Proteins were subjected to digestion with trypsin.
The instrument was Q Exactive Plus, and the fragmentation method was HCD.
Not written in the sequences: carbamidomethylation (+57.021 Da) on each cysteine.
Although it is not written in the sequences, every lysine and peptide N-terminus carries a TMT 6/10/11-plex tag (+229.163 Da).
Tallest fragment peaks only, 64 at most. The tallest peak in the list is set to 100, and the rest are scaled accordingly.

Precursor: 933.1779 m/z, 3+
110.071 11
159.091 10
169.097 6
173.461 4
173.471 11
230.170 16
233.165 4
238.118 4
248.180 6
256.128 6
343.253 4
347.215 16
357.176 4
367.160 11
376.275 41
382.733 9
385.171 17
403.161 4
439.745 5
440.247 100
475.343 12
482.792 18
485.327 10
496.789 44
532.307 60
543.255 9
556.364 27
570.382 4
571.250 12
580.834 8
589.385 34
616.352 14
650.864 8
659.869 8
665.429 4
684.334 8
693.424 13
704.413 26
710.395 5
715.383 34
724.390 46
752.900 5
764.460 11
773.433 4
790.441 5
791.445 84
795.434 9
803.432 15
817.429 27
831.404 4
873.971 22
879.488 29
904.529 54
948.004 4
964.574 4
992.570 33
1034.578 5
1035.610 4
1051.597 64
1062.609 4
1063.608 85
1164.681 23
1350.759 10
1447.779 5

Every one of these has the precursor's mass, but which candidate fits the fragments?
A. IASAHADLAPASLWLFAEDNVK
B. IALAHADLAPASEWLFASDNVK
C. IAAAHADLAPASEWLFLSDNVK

The answer is C.

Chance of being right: 0.99
Peaks accounted for: 110.071 (imm H) | 159.091 (imm W) | 169.097 (AP internal) | 230.170 (cleaved tag) | 238.118 (PAS-H2O internal) | 256.128 (PAS internal) | 343.253 (b1) | 347.215 (b5 2+) | 376.275 (y1) | 382.733 (b6 2+) | 385.171 (PASE internal) | 403.161 (SEW internal) | 440.247 (b7 2+) | 475.343 (y2) | 485.327 (b3) | 496.789 (b8 2+) | 532.307 (b9 2+) | 556.364 (b4) | 571.250 (PASEW internal) | 580.834 (b10 2+) | 589.385 (y3) | 616.352 (b11 2+) | 650.864 (b12-H2O 2+) | 659.869 (b12 2+) | 665.429 (a5) | 684.334 (PASEWL internal) | 693.424 (b5) | 704.413 (y4) | 715.383 (b13-H2O 2+) | 724.390 (b13 2+) | 764.460 (b6) | 773.433 (y5-H2O) | 791.445 (y5) | 817.429 (b14 2+) | 873.971 (b15 2+) | 879.488 (b7) | 904.529 (y6) | 964.574 (a8) | 992.570 (b8) | 1034.578 (y7-NH3) | 1035.610 (a9) | 1051.597 (y7) | 1063.608 (b9) | 1164.681 (y8) | 1350.759 (y9) | 1447.779 (b13)